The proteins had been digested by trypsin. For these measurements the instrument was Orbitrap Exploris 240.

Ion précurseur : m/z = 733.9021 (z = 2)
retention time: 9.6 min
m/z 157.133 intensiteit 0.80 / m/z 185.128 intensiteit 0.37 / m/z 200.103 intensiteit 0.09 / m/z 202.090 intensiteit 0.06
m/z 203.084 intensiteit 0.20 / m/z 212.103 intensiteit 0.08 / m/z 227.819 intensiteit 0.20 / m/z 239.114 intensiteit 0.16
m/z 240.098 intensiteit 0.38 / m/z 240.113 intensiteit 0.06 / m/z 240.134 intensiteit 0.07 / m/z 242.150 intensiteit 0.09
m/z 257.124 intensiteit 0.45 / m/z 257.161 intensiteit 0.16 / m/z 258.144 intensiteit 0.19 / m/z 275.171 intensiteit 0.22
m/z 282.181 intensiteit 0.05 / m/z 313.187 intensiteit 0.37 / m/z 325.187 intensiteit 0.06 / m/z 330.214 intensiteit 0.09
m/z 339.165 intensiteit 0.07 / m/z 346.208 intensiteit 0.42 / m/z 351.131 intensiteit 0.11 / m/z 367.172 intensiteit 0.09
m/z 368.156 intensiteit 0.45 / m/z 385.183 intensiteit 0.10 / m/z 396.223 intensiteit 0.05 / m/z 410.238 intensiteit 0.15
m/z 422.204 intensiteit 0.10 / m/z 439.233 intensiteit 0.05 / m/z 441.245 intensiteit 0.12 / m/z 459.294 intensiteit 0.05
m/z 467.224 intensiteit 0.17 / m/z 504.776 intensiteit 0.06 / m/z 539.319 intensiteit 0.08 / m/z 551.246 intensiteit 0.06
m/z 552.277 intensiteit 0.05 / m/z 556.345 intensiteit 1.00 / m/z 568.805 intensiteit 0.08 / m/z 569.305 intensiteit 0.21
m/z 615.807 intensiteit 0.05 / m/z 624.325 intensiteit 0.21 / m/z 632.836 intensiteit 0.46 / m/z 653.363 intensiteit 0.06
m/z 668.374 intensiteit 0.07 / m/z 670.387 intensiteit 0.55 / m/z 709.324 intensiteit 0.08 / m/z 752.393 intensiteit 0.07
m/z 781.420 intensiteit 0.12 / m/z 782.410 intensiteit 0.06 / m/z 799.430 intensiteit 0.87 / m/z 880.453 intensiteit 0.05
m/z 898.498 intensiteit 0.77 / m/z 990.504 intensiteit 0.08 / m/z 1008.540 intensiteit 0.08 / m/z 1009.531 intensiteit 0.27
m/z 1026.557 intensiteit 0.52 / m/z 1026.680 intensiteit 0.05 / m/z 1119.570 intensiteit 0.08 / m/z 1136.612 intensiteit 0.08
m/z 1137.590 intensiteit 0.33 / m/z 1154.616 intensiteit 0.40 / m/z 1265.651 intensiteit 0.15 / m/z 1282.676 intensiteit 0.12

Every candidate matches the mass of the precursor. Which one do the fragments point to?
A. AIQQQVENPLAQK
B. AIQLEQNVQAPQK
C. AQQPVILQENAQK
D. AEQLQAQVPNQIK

The answer is A. How many b and y ions match? 15 for A, 6 for B, 3 for C and 0 for D.

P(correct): 0.99
Interpreted peaks: 275.171 = y2 +QK, 346.208 = y3 +A, 459.294 = y4 +L, 556.345 = y5 +P, 670.387 = y6 +N, 799.430 = y7 +E, 898.498 = y8 +V, 1026.557 = y9 +Q, 1154.616 = y10 +Q, 1282.676 = y11 +Q, 185.128 = b2 +AI, 313.187 = b3 +Q, 441.245 = b4 +Q, 569.305 = b5 +Q, 668.374 = b6 +V, 257.161 = y2-H2O, 258.144 = y2-NH3, 539.319 = y5-NH3, 653.363 = y6-NH3, 781.420 = y7-H2O, 782.410 = y7-NH3, 1008.540 = y9-H2O, 1009.531 = y9-NH3, 504.776 = y9-H2O(2+), 1136.612 = y10-H2O, 1137.590 = y10-NH3, 568.805 = y10-H2O(2+), 1265.651 = y11-NH3, 632.836 = y11-H2O(2+), 552.277 = b5-NH3, 990.504 = b9-H2O, 157.133 = a2, 200.103 = AQ internal, 212.103 = NP internal, 242.150 = IQ internal, 257.124 = QQ internal, 282.181 = PLA internal, 325.187 = NPL internal, 385.183 = QQQ internal, 396.223 = NPLA internal, 410.238 = PLAQ internal